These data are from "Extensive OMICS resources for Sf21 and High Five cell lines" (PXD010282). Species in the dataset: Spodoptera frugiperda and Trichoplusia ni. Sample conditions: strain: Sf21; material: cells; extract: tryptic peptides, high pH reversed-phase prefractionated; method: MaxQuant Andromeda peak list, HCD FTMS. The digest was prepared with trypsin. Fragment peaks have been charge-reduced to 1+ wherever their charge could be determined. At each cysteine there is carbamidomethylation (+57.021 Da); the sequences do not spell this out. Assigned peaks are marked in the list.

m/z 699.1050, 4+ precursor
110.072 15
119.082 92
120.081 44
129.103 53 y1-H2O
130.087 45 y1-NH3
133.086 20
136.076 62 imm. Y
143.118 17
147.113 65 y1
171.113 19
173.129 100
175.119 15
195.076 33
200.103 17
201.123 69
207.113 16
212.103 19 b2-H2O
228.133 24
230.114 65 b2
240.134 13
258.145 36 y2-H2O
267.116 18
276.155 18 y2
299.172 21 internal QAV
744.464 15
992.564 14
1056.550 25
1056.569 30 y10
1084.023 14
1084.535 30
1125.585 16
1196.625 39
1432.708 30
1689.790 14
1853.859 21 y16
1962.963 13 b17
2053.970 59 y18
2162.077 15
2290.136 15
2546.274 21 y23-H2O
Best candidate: TQQAVVISLYEEPIQPQQAASVVEK plus a calcium ion in place of two protons (+37.947 Da), site not determined (prob. 0.40)
Precursor neutral mass: 2792.391 Da